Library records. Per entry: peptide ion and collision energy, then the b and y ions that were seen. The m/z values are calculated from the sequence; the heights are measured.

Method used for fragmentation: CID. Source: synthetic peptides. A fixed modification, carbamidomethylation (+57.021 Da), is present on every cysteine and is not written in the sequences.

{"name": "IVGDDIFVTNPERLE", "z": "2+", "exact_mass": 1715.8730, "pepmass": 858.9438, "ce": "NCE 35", "mz": [261.145,270.181,385.208,417.246,479.254,500.235,546.288,552.788,609.330,613.319,643.341,666.843,724.357,728.875,752.868,757.384,760.388,785.417,802.402,859.456,957.500,960.504,1074.547,1104.568,1171.599,1217.652,1300.642,1332.679,1447.706,1456.743,1504.728,1569.827,1603.796], "intensity": [2.0,0.7,3.2,9.2,1.0,7.4,2.4,0.3,1.0,12.2,100.0,0.5,0.6,46.9,10.2,45.8,17.1,15.7,6.5,0.1,46.0,7.4,26.3,66.7,1.1,8.5,4.1,5.3,1.7,8.2,15.3,0.5,0.4], "annotation": ["y2","b3","b4","y3","y8^2","b5","y4","y9^2","y10^2","b6","y5","y11^2","y12^2","b13^2","y13^2","y6","b7","b14^2","y14^2","b8","y8","b9","b10","y9","b11","y10","b12","y11","y12","b13","y13","b14","y14"]}

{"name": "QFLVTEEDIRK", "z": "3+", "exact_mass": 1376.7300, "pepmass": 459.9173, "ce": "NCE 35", "mz": [147.113,152.111,208.653,266.166,276.134,303.214,330.687,389.218,416.298,445.733,488.287,495.267,531.325,551.809,616.320,625.343,660.367,718.377,789.410,847.420,962.447], "intensity": [5.0,0.2,3.9,5.4,21.2,4.4,13.5,4.3,72.2,100.0,7.1,46.1,8.7,27.9,17.1,15.4,21.2,23.2,4.7,0.5,0.3], "annotation": ["y1","y2^2","y3^2","y4^2","b2","y2","y5^2","b3","y3","y7^2","b4","y8^2","y4","y9^2","b10^2","y10^2","y5","b6","y6","b7","b8"]}

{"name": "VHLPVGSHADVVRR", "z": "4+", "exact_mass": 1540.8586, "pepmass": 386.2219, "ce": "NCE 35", "mz": [111.078,119.071,144.101,166.114,175.119,177.124,215.466,224.139,237.135,239.145,265.182,276.489,284.831,300.168,302.184,313.842,322.696,331.220,332.849,338.510,345.700,350.219,358.214,365.872,371.533,398.223,404.556,414.230,426.744,430.288,435.918,447.271,449.748,456.590,470.260,481.604,498.770,507.262,529.357,546.340,548.305,556.796,596.831,603.361,606.330,644.384,653.373,690.393,715.421], "intensity": [0.3,0.1,0.1,6.2,3.1,0.2,0.4,0.6,35.7,0.5,28.0,0.1,8.6,0.8,0.9,5.7,2.6,1.9,3.1,8.4,0.8,16.4,13.6,3.4,2.5,81.7,0.2,2.0,9.8,14.6,100.0,3.9,1.0,3.2,5.9,11.5,49.5,14.7,2.5,1.5,27.3,0.5,22.4,2.5,0.1,0.9,0.5,1.0,0.1], "annotation": ["y2^3","b2^2","y3^3","y2^2","y1","y4^3","y5^3","b4^2","b2","y6^3","y4^2","b8^3","y7^3","b9^3","b6^2","y8^3","y5^2","y2","y9^3","b10^3","b7^2","b3","y6^2","y10^3","b11^3","y11^3","b12^3","b8^2","y7^2","y3","y12^3","b4","b9^2","b13^3","y8^2","y13^3","y9^2","b10^2","y4","b5","y10^2","b11^2","y11^2","b6","b12^2","y5","y12^2","b7","y6"]}

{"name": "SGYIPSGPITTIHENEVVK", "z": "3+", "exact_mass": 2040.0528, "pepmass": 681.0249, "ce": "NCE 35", "mz": [246.181,308.124,345.250,421.208,474.292,484.264,518.261,588.335,605.293,641.854,662.314,690.380,717.378,718.891,727.370,759.367,762.407,810.933,848.912,854.437,867.475,872.451,949.007,967.521,973.499,977.518,1068.568,1074.547,1169.616,1282.700,1379.753], "intensity": [0.1,8.4,0.1,7.0,0.1,0.1,0.3,0.1,0.2,0.1,0.5,0.1,0.1,1.0,0.1,0.1,1.5,100.0,0.2,0.2,6.7,0.1,0.6,0.1,0.1,0.1,0.1,0.1,0.1,0.1,0.1], "annotation": ["y2","b3","y3","b4","y4","y8^2","b5","y5","b6","y11^2","b7","y12^2","y6","y13^2","b14^2","b8","y14^2","y15^2","b16^2","y7","y16^2","b9","y17^2","y8","b10","y18^2","y9","b11","y10","y11","y12"]}

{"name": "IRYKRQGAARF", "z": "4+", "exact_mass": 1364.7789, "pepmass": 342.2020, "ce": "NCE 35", "mz": [166.086,187.788,197.116,217.132,232.634,239.822,269.152,270.192,281.179,282.508,301.515,311.851,322.187,325.174,325.195,359.230,366.205,393.224,403.225,418.239,423.259,433.256,451.770,464.262,467.272,487.288,521.283,522.807,548.804,561.351,649.342,717.452], "intensity": [6.0,0.1,2.4,0.2,2.8,5.0,1.1,29.0,4.5,4.9,53.2,4.3,19.4,17.7,17.7,7.8,18.5,92.4,49.5,100.0,11.2,3.9,10.5,14.7,9.6,9.2,7.9,5.3,9.4,2.4,2.2,0.2], "annotation": ["y1","b4^3","y3^2","b3^2","y4^2","b5^3","y7^3","b2","b4^2","b6^3","b7^3","y8^3","y2","y6^2","b8^3","b5^2","y9^3","y3","y7^2","y10^3","b6^2","b3","b7^2","y4","y8^2","b8^2","y5","b9^2","y9^2","b4","y6","b5"]}

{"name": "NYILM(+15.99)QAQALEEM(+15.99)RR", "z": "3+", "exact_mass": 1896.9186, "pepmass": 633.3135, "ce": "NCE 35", "mz": [239.631,278.114,304.153,331.220,391.198,425.216,460.735,478.255,504.282,524.764,560.282,607.298,624.312,651.317,697.829,736.341,754.371,779.376,810.913,849.425,850.413,862.411,892.445,920.462,978.471,1048.520,1049.508,1119.557,1291.635,1420.678], "intensity": [0.1,8.7,0.2,0.1,15.6,0.1,0.8,0.2,2.4,1.5,3.0,1.0,19.0,1.1,22.3,0.2,81.8,4.7,100.0,0.1,0.4,0.3,1.5,1.2,0.2,0.1,0.1,1.0,0.1,0.1], "annotation": ["y3^2","b2","y4^2","y2","b3","y6^2","y7^2","y3","b4","y8^2","y9^2","y4","y10^2","b5","y11^2","y5","y12^2","b6","y13^2","y6","b7","b14^2","y14^2","y7","b8","y8","b9","y9","b11","b12"]}

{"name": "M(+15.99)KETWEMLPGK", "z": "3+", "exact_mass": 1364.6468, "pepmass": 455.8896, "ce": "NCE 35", "mz": [147.113,151.097,203.094,204.134,253.618,273.159,276.138,301.187,337.681,346.657,405.180,411.179,414.271,476.699,481.244,506.228,533.241,545.312,581.767,609.813,610.278,674.354,692.307,821.350,860.433,952.390,961.481], "intensity": [4.8,0.4,2.2,3.4,1.1,17.2,8.6,64.1,16.4,55.5,3.1,93.2,35.5,21.9,33.7,9.9,19.2,100.0,4.2,8.7,8.5,53.0,23.9,14.0,1.0,5.5,0.4], "annotation": ["y1","y3^2","b3^2","y2","b4^2","y5^2","b2","y3","y6^2","b5^2","b3","b6^2","y4","b7^2","y8^2","b4","b8^2","y5","b9^2","y10^2","b10^2","y6","b5","b6","y7","b7","y8"]}

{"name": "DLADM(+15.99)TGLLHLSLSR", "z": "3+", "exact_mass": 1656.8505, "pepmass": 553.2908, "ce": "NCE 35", "mz": [175.119,188.121,229.118,262.151,288.179,300.155,356.709,375.235,415.182,469.793,498.303,542.261,548.827,562.218,575.351,622.345,642.319,663.265,679.858,712.410,715.377,720.287,771.919,825.494,833.371,938.578,946.455,995.600,1096.647,1243.683], "intensity": [0.7,0.1,9.1,0.3,1.6,2.7,2.0,0.4,2.0,3.2,6.1,3.8,0.1,0.3,1.4,7.8,0.5,0.8,30.1,1.0,100.0,0.6,0.1,1.3,0.3,0.1,0.2,0.1,0.1,0.1], "annotation": ["y1","y3^2","b2","y2","y5^2","b3","y6^2","y3","b4","y8^2","y9^2","b10^2","y10^2","b5","y5","y11^2","b12^2","b6","y12^2","y6","y13^2","b7","y14^2","y7","b8","y8","b9","y9","y10","y11"]}

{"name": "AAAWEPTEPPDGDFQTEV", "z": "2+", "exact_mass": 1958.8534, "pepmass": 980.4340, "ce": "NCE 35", "mz": [348.177,400.198,476.235,529.241,623.304,626.293,727.341,738.330,795.352,856.384,953.436,1007.432,1050.489,1104.484,1165.516,1222.537,1334.575,1337.564,1431.627,1484.633,1560.670,1612.691,1713.739,1746.749], "intensity": [1.4,4.3,0.9,22.4,1.9,0.6,1.3,0.5,2.9,56.2,4.2,1.2,0.3,100.0,3.0,0.6,0.4,2.2,5.4,2.0,2.9,2.7,0.4,0.2], "annotation": ["y3","b4","y4","b5","y5","b6","b7","y6","y7","b8","b9","y9","b10","y10","b11","b12","y12","b13","y13","b14","y14","b15","b16","y15"]}

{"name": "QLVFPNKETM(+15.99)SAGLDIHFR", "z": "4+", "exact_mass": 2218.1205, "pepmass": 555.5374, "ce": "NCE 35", "mz": [175.119,191.448,230.127,242.150,286.492,286.669,310.171,322.187,339.182,341.218,344.182,388.194,414.242,429.235,459.246,464.754,478.764,508.270,529.287,545.603,572.330,577.954,581.787,585.340,632.311,633.321,646.321,660.000,682.344,687.357,696.832,697.695,699.382,710.350,760.880,800.441,824.406,827.477,857.463,866.428,928.500,939.962,949.477,956.520,1015.532,1057.568,1162.567,1204.603,1263.615,1392.658], "intensity": [0.9,1.2,5.9,1.6,20.9,20.9,1.0,6.3,0.8,2.4,1.9,1.0,0.6,4.7,7.6,1.5,1.5,6.5,2.3,1.6,9.5,100.0,4.3,1.4,4.1,1.9,0.8,22.6,1.7,4.9,5.2,2.9,1.9,3.4,0.8,0.7,1.6,0.9,2.4,3.8,0.4,0.4,0.3,0.1,0.1,0.1,0.4,0.1,0.1,0.1], "annotation": ["y1","y4^3","y3^2","b2","y7^3","y4^2","y8^3","y2","y9^3","b3","y5^2","y10^3","b7^2","y7^2","y3","y8^2","b8^2","y9^2","b9^2","y14^3","y4","y15^3","y10^2","b5","y11^2","b17^3","b11^2","y17^3","b18^3","y5","y12^2","y18^3","b6","b13^2","y13^2","y6","b15^2","b7","y7","y15^2","y8","y16^2","b17^2","b8","y9","b9","y10","b10","y11","y12"]}

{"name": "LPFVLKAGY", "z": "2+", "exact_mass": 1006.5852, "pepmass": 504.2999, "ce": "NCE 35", "mz": [182.081,211.144,239.103,276.163,310.140,325.697,349.734,358.213,385.252,399.231,413.763,438.235,447.758,457.281,551.319,570.365,650.387,698.460,769.497,797.456,826.519,894.508], "intensity": [1.8,5.9,1.1,0.1,0.9,0.1,0.1,4.0,0.1,8.1,0.9,5.6,100.0,5.8,26.7,2.4,16.3,1.2,1.2,25.8,2.7,4.3], "annotation": ["y1","b2","y2","y5^2","y3","y6^2","b6^2","b3","b7^2","y7^2","b8^2","y4","y8^2","b4","y5","b5","y6","b6","b7","y7","b8","y8"]}

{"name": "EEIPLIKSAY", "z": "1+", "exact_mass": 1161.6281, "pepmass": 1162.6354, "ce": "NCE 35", "mz": [340.150,372.177,468.245,469.229,581.329,582.313,694.413,695.397,791.466,823.492,904.550,910.524,981.562,1033.593], "intensity": [0.9,4.6,36.2,6.0,22.1,39.7,3.9,52.6,100.0,6.3,29.4,35.1,84.8,4.2], "annotation": ["y3","b3","y4","b4","y5","b5","y6","b6","y7","b7","y8","b8","b9","y9"]}

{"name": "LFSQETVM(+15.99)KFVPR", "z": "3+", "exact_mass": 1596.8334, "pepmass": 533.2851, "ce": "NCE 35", "mz": [175.119,186.124,259.658,261.160,272.172,323.705,348.192,371.240,397.223,446.757,476.250,497.281,518.309,561.802,605.293,614.308,625.832,646.404,663.842,669.348,706.341,712.368,742.882,793.439,805.409,892.507,952.444,993.555,1080.539,1122.598,1227.608,1250.656], "intensity": [0.2,0.1,0.2,9.2,1.1,0.6,1.3,0.9,1.4,2.9,0.9,2.9,1.5,5.5,0.9,0.7,4.9,0.2,0.9,100.0,0.2,0.2,10.4,0.1,0.6,0.1,0.3,0.1,0.1,0.1,0.1,0.1], "annotation": ["y1","y3^2","y4^2","b2","y2","y5^2","b3","y3","y6^2","y7^2","b4","y8^2","y4","y9^2","b5","b10^2","y10^2","y5","b11^2","y11^2","b6","b12^2","y12^2","y6","b7","y7","b8","y8","b9","y9","b10","y10"]}

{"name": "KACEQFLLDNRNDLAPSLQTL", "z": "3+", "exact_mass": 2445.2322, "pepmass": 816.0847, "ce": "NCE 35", "mz": [233.150,245.110,309.139,360.170,361.208,382.673,439.215,474.292,489.213,495.758,553.271,561.324,610.292,614.338,617.271,658.377,671.360,688.343,728.873,729.414,745.364,764.340,785.415,842.498,859.420,877.424,894.939,915.491,943.465,957.525,979.521,986.981,990.508,1043.523,1044.042,1071.568,1105.535,1107.552,1124.057,1158.076,1159.576,1219.578,1341.712,1456.739,1604.749], "intensity": [0.4,0.1,0.1,0.1,1.1,0.1,0.2,0.6,0.3,0.1,0.4,0.3,0.3,0.3,0.5,31.7,0.6,1.4,1.1,7.4,0.7,0.9,0.8,0.6,22.1,0.6,100.0,0.1,2.3,0.4,1.0,4.3,0.5,17.0,17.0,0.4,1.0,17.7,0.5,1.5,1.5,0.1,0.1,0.1,0.1], "annotation": ["y2","b4^2","b5^2","b3","y3","b6^2","b7^2","y4","b4","b8^2","b9^2","y5","b10^2","y11^2","b5","y6","y12^2","b11^2","y13^2","y7","b12^2","b6","y14^2","y8","b14^2","b7","b15^2","y16^2","b16^2","y9","y17^2","b17^2","b8","b18^2","y18^2","y10","b9","b19^2","y19^2","b20^2","y20^2","b10","y12","y13","b13"]}